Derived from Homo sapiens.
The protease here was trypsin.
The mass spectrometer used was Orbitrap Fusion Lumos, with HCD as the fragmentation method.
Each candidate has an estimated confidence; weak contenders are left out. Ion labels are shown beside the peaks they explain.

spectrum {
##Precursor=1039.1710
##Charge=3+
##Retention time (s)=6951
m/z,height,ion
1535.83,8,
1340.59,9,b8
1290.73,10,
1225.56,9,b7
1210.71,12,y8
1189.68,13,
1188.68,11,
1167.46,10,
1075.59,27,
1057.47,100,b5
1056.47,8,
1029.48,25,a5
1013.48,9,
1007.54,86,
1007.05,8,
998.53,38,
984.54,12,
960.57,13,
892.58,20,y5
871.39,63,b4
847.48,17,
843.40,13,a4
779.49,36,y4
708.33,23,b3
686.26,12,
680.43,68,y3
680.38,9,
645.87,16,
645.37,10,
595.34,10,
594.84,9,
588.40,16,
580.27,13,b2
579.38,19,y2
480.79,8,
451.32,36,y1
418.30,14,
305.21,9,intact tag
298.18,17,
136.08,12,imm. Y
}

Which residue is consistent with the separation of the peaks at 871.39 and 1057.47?
It works out to 186.08, which fits tryptophan (W) (residue mass 186.08).

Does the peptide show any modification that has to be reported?
Yes, the peptide bears a TMTpro tag on the N-terminus, carbamidomethylation on C1 and a TMTpro tag on K21.

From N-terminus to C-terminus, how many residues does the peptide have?
21 residues.

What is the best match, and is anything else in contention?
1) [TMTpro]-C[Carbamidomethyl]DQYWPADGSEEYGNFLVTQK[TMTpro]	99%

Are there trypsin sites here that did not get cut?
Zero missed sites.

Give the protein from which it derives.
Receptor-type tyrosine-protein phosphatase zeta (PTPRZ1, P23471), residues 1837 to 1857.